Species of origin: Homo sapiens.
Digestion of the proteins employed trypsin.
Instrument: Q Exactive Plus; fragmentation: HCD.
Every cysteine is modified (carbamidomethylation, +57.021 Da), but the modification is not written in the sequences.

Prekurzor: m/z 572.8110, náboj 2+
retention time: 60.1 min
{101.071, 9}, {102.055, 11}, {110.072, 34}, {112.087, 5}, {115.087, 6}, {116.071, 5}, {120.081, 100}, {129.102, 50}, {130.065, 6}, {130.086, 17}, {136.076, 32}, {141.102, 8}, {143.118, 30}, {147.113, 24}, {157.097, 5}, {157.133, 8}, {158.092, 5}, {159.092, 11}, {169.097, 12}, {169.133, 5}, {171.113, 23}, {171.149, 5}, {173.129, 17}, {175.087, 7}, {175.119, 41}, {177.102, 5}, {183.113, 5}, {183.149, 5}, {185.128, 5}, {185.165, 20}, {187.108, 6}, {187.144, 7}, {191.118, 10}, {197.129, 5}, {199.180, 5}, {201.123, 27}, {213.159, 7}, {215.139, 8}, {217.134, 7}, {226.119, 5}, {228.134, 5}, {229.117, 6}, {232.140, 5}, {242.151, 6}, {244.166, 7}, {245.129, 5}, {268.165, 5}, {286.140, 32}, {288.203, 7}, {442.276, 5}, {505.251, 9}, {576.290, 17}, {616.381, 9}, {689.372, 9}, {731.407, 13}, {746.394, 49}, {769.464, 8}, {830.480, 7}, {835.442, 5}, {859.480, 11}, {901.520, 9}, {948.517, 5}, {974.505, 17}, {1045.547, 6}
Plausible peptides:
#1 VADIGLAAW(ox)GR, probability 75%
#2 something else, probability 25%
Identified fragments:
175.119	y1
232.140	y2
505.251	y4
576.290	y5
689.372	y6
746.394	y7
859.480	y8
974.505	y9
1045.547	y10
171.113	b2
286.140	b3
158.092	y1-17
143.118	a2
242.151	internal GLA
112.087	immonium R-17
159.092	immonium W